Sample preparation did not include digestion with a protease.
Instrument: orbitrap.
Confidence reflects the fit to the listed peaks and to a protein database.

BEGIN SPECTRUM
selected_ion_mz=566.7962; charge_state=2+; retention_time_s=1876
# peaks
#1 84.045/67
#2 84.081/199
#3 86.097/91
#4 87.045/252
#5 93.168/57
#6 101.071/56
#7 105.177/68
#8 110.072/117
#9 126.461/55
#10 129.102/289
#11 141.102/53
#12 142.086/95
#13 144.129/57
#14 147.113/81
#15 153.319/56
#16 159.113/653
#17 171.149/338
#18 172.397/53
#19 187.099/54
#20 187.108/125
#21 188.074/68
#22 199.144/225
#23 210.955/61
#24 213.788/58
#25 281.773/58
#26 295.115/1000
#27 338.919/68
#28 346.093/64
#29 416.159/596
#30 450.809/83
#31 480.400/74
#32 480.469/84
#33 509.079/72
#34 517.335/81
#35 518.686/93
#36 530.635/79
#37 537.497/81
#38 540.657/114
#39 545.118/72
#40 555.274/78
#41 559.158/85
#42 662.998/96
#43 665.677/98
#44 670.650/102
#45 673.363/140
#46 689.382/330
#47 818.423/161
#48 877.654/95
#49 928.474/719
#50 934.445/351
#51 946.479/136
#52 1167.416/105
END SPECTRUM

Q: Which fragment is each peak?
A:
  147.113 y1
  517.335 y5
  689.382 y7
  818.423 y8
  946.479 y9
  187.108 b2
  129.102 y1-18
  928.474 y9-18
  159.113 a2
  84.045 E-18 immonium
  84.081 K-17 immonium
  86.097 L/I immonium
  101.071 Q immonium

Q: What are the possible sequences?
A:
1. SVQEGDSAVIK (0.99)

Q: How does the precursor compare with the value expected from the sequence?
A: Computed m/z 566.7959, giving +0.6 ppm error.

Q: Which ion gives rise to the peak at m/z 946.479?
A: The peak at m/z 946.479 is the ion y9, which here means the last 9 residues (QEGDSAVIK), charge 1+.